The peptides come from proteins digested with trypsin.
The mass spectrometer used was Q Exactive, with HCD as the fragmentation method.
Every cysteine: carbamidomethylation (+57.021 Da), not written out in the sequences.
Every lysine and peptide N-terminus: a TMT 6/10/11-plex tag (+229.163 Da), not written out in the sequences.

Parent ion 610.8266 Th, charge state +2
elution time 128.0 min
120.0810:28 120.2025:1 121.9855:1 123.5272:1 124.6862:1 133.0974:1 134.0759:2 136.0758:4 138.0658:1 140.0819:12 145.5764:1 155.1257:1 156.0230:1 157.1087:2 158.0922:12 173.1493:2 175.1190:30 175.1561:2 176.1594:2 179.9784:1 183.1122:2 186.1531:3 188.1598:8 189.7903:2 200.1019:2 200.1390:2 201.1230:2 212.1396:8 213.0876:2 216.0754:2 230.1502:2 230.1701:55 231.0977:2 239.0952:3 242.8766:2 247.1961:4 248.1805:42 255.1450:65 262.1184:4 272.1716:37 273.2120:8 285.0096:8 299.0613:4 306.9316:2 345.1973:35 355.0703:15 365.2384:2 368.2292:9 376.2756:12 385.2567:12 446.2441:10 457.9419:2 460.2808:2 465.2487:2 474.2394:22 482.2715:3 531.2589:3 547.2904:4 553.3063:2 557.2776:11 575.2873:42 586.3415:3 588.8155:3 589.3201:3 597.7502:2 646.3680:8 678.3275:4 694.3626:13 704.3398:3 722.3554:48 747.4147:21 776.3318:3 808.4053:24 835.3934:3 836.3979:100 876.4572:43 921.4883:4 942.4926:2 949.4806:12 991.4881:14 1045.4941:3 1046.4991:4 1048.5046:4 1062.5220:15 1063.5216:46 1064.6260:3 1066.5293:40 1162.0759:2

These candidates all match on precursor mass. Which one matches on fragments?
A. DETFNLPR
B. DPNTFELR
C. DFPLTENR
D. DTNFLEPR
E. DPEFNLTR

Answer: A
Series b and y, matched ions: 12 for A, 3 for B, 4 for C, 6 for D and 3 for E.

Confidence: 99%
Fragment matches: 836.3979 -> b5 | 255.1450 -> y2-NH3 | 230.1701 -> tag ion | 722.3554 -> b4 | 876.4572 -> y7 | 575.2873 -> b3 | 272.1716 -> y2 | 345.1973 -> b1 | 175.1190 -> y1 | 120.0810 -> immonium F | 808.4053 -> a5 | 474.2394 -> b2 | 747.4147 -> y6 | 694.3626 -> a4 | 158.0922 -> y1-NH3 | 385.2567 -> y3 | 949.4806 -> b6 | 557.2776 -> b3-H2O | 446.2441 -> a2 | 368.2292 -> y3-NH3 | 646.3680 -> y5 | 262.1184 -> int. FN | 547.2904 -> a3 | 921.4883 -> a6 | 482.2715 -> y4-NH3 | 704.3398 -> b4-H2O | 157.1087 -> y1-H2O | 231.0977 -> int. ET | 213.0876 -> int. ET-H2O